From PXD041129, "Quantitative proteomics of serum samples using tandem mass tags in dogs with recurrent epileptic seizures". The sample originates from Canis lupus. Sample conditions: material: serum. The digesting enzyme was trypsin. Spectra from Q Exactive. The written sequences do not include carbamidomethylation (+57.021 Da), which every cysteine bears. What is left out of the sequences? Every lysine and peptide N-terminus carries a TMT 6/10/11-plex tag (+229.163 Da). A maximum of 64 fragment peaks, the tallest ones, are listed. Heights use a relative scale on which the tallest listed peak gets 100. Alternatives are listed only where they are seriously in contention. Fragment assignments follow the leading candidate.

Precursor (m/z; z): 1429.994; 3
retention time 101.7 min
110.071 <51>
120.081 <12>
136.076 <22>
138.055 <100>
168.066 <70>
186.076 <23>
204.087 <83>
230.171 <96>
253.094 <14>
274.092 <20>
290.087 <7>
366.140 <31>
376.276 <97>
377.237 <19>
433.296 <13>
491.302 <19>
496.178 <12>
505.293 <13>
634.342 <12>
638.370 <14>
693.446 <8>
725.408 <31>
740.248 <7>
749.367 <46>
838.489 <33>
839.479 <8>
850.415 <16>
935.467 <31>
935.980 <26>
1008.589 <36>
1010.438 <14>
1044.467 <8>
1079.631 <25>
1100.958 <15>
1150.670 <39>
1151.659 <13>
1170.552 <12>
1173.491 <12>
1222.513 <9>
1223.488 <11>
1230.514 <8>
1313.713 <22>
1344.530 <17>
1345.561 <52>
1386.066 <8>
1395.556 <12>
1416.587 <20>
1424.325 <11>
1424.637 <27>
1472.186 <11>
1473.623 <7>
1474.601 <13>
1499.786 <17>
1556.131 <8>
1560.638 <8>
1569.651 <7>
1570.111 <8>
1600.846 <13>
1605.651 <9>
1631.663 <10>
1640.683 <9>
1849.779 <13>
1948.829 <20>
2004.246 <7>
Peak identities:
mz,ion
376.276,y1
491.302,y2
638.370,y3
725.408,y4
838.489,y5
1008.589,y7
1079.631,y8
1150.670,y9
1313.713,y10
1499.786,y11
1600.846,y12
1170.552,y18²⁺
1472.186,y25²⁺
377.237,b1
505.293,b2
634.342,b3
749.367,b4
850.415,b5
1010.438,b6
1173.491,b7
1230.514,b8
1345.561,b9
1416.587,b10
1473.623,b11
1560.638,b12
1631.663,b13
1849.779,b15
1948.829,b16
1100.958,b18²⁺
1222.513,b20²⁺
1344.530,b22²⁺
1569.651,b25²⁺
1640.683,b27²⁺
1386.066,b23-H2O²⁺
1424.325,precursor-NH3³⁺
253.094,HD internal
496.178,HDQD internal
110.071,imm. H
120.081,imm. F
136.076,imm. Y
230.171,intact tag
Call: FQEDTCYGDAGSAFAVHDQDEDTWYAAGILSFDK
Confidence: almost certain
Mods: only the fixed ones; Elemental formula: C185[13C]8H273N43[15N]2O64S; Share of listed intensity explained: 63%; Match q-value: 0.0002; Order not shown by the fragments: F14-A15, H17-D18, Q19-D20, E21-D22, G28-I29